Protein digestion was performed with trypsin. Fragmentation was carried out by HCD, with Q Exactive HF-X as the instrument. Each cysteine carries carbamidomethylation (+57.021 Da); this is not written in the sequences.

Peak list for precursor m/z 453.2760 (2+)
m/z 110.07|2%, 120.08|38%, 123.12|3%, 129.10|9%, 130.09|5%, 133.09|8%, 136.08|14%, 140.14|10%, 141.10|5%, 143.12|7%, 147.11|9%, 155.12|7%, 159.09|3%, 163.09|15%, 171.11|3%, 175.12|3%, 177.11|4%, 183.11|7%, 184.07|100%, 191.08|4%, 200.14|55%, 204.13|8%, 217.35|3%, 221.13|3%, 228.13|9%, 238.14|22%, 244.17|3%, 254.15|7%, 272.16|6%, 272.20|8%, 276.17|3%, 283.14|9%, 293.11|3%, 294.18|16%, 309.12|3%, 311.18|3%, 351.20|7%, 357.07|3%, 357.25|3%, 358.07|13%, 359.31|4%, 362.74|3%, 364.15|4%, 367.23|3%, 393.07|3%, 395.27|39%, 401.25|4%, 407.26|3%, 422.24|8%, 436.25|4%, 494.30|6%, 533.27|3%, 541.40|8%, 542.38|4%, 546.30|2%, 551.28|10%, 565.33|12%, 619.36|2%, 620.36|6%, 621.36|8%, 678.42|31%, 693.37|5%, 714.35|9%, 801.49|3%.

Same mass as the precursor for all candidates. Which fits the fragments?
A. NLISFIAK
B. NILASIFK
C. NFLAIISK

It is B, NILASIFK. Count of matched b and y ions: 4 for A, 7 for B and 1 for C.

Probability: 99%
Interpreted peaks:
y1 147.11
y2 294.18
y3 407.26
y4 494.30
y5 565.33
y6 678.42
b2 228.13
y1-H2O 129.10
y1-NH3 130.09
y2-H2O 276.17
a2 200.14
internal LAS-H2O 254.15
internal LAS 272.16
imm(F) 120.08